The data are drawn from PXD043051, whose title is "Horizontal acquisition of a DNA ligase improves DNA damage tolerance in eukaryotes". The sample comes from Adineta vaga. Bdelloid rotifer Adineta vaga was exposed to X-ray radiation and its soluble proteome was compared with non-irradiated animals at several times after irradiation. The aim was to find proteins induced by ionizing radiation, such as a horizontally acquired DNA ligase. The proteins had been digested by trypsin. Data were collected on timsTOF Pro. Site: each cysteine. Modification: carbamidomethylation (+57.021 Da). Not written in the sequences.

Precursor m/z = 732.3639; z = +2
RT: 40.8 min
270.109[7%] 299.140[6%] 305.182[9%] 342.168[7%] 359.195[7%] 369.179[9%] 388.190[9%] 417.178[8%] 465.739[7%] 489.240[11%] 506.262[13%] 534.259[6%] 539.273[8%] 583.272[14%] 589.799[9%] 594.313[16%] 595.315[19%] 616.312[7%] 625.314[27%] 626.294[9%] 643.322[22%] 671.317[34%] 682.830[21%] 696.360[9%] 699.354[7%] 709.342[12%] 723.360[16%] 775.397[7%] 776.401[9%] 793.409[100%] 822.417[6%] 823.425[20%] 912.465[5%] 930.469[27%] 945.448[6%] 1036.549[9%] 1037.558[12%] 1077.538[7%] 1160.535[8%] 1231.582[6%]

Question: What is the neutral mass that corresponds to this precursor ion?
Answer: Subtract 1.00728 from the m/z and multiply the result by 2: 1462.713 Da.

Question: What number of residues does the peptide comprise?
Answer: 13 amino acid residues.

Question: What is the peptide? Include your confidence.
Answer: VDATFHPLYDASK - 0.99

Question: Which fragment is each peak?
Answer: 305.182 y3 | 369.179 b4-18 | 465.739 y8^2 | 506.262 a5 | 534.259 b5 | 539.273 y9^2 | 583.272 y5 | 589.799 y10^2 | 616.312 y11-18^2 | 625.314 y11^2 | 643.322 a6 | 671.317 b6 | 682.830 y12^2 | 696.360 y6 | 723.360 precursor-18^2 | 775.397 y7-18 | 793.409 y7 | 912.465 y8-18 | 930.469 y8 | 1077.538 y9

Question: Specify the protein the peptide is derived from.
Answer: Uncharacterized protein (EDS130_LOCUS45909, A0A815WMD1, Adineta ricciae), residues 128 to 140; it is shared, with other genes numbering 1.

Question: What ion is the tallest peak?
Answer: The m/z 793.409 peak is y7, meaning the last 7 residues (PLYDASK), charge 1+.

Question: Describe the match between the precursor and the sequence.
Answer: The calculated m/z equals 732.3619; accordingly, the error equals +2.7 ppm.